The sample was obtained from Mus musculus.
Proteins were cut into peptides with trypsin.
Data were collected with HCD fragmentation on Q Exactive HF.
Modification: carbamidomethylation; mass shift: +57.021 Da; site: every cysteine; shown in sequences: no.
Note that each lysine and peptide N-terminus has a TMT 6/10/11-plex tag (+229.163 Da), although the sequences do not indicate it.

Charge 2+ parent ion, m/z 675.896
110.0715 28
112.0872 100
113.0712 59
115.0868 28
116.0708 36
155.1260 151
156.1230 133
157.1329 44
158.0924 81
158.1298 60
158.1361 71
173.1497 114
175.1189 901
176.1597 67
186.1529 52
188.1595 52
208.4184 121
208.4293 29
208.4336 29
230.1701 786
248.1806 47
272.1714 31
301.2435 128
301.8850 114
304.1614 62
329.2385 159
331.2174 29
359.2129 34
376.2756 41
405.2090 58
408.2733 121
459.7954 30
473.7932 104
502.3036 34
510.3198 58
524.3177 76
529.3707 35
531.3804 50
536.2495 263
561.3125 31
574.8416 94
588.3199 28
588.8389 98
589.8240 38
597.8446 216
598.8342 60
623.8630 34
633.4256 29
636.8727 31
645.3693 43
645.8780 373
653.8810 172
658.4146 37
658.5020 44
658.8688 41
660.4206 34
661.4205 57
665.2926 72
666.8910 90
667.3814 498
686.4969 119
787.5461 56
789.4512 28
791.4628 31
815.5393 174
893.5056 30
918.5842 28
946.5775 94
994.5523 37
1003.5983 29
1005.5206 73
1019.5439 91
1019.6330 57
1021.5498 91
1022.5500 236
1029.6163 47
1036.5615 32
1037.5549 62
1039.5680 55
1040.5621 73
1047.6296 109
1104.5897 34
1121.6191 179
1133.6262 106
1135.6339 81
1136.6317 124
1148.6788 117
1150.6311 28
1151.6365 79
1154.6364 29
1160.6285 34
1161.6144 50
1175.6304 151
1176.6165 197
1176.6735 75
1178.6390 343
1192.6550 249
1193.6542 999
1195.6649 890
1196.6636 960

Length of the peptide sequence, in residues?
Residue count: 7.

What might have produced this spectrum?
VKEMTER
Estimated probability: 0.99
Could also be: none in contention

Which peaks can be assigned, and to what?
175.12: y1
304.16: y2
405.21: y3
536.25: y4
665.29: y5
1022.55: y6
329.24: b1
686.50: b2
815.54: b3
946.58: b4
473.79: b4²⁺
1047.63: b5
524.32: b5²⁺
1176.67: b6
588.84: b6²⁺
158.09: y1-NH3
1005.52: y6-NH3
1029.62: b5-H2O
301.24: a1
658.50: a2
787.55: a3
918.58: a4
1019.63: a5
1148.68: a6
666.89: prec-H2O²⁺
667.38: prec-NH3²⁺
112.09: R-NH3 immonium
230.17: whole tag